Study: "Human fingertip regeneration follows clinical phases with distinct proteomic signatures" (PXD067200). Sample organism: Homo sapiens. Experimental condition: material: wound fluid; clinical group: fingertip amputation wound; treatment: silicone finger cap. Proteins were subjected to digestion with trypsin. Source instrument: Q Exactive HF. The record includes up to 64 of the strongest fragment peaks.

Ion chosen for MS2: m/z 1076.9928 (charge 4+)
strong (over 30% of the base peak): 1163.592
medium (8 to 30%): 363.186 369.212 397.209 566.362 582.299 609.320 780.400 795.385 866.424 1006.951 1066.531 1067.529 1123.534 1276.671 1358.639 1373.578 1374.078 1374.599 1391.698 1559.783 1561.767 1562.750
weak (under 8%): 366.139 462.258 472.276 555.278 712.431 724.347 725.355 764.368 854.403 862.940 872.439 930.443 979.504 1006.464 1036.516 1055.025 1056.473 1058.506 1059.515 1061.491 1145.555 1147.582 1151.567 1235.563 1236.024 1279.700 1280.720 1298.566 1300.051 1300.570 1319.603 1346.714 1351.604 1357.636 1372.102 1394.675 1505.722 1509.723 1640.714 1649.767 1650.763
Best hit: (fo)-EC(cam)C(cam)EKPLLEKSHC(cam)IAEVENDEM(ox)PADLPSLAADFVESK
Reliability: 0.10
Runners-up: EC(cam)C(cam)EKPLLEKS(fo)HC(cam)IAEVENDEM(ox)PADLPSLAADFVESK 0.10; EC(cam)C(cam)EK(fo)PLLEKSHC(cam)IAEVENDEM(ox)PADLPSLAADFVESK 0.05; EC(cam)C(cam)EKPLLEK(fo)SHC(cam)IAEVENDEM(ox)PADLPSLAADFVESK 0.05
Too few site-determining ions to place the modification firmly.
Measured neutral mass: 4303.942 Da
Peak labels (first sequence): 1163.592 y11; 866.424 y8; 1559.783 y15; 369.212 PSLA internal; 397.209 PADL internal; 795.385 y7; 1374.078 b22++ 13C; 582.299 y11++; 1391.698 y13; 1067.529 y10 13C; 1276.671 y12; 1066.531 y10; 780.400 y15++; 363.186 y3; 609.320 y5; 1374.599 y25-H2O++; 1006.951 b16++; 1373.578 b22++; 724.347 y6; 1056.473 b17++; 979.504 y9; 1298.566 b10-NH3; 462.258 y4; 1300.051 b21++; 555.278 PSLAAD internal